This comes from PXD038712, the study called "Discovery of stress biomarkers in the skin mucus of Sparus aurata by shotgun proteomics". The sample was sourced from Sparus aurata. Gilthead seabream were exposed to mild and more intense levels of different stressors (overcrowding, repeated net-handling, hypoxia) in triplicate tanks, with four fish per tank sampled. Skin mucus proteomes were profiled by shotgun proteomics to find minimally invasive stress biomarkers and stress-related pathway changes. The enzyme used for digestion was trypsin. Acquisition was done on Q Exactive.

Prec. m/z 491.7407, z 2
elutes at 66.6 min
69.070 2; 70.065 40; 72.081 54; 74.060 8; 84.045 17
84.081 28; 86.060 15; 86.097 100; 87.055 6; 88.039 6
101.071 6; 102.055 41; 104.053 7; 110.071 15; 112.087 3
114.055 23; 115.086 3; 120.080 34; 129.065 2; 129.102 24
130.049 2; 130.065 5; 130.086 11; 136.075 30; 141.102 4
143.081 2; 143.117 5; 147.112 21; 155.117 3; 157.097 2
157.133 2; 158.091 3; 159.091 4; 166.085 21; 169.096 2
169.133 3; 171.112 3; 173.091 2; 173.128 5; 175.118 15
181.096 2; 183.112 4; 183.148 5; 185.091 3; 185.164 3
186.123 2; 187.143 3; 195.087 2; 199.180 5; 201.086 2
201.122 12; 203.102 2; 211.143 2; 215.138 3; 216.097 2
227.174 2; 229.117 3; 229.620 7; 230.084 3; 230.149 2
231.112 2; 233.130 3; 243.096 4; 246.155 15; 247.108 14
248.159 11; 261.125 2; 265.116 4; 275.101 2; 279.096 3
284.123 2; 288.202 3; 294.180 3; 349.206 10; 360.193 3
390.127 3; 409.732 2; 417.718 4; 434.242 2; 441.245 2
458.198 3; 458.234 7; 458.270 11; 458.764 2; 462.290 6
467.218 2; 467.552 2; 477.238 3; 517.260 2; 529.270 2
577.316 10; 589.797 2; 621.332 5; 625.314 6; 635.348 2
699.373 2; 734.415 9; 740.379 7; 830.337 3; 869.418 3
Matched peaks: 86.097 (L/I immonium); 102.055 (E immonium); 136.075 (Y immonium); 84.081 (K-NH3 immonium); 129.102 (y1-H2O); 114.055 (b1); 147.112 (y1); 84.045 (E-H2O immonium); 86.060 (a1); 248.159 (y2); 130.086 (y1-NH3); 577.316 (y5); 349.206 (y3); 74.060 (T immonium); 740.379 (y6); 88.039 (D immonium); 462.290 (y4); 243.096 (b2); 869.418 (y7); 230.149 (y2-H2O)
Matches:
1) [Acetyl]-AEYDLTTK, 0.99
Calculated mass: 981.4655 Da; Precursor error: +1.4 ppm; Order not fixed by the main ion series: none